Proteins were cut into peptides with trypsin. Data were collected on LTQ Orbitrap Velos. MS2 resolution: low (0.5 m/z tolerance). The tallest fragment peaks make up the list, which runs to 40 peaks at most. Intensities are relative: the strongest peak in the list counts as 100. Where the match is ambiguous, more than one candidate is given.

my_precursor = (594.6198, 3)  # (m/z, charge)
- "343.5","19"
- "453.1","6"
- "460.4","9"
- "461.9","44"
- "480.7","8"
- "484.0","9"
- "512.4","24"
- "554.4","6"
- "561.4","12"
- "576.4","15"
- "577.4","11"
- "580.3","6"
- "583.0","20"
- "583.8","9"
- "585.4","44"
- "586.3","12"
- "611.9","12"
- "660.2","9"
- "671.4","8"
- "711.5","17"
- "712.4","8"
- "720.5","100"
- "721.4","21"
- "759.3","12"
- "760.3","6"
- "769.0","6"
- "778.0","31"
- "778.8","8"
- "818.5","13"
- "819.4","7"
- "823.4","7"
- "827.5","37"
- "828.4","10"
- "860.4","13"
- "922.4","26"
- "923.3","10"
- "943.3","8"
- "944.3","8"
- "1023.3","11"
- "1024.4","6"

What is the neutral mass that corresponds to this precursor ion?
The value is 1780.838 Da, the product of (m/z − 1.00728) and 3.

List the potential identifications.
- KVDPC[+45.9877]AVTPNNHGANAK: 99%

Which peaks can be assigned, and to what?
y9+ (922.4), y9++ (461.9), y10+ (1023.3), y10++ (512.4), y14++ (720.5), y14+++ (480.7), y15++ (778.0), y16++ (827.5), b6+ (660.2), b7+ (759.3), b8+ (860.4), y6-NH3+ (580.3), y15-H2O++ (769.0), y7+ or y14-H2O++ (711.5), b16++ or y16-H2O++ (818.5), b7+ iso1 (760.3), y9+ iso1 (923.3), y10+ iso1 (1024.4)

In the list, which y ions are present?
y9, y10, y14, y15 and y16.

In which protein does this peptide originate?
C2H2-type domain-containing protein (BEMITA_LOCUS9067, A0A9P0C5P4), residues 301 to 317.

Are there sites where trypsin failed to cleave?
The missed-cleavage count is 1, with no cut after K1.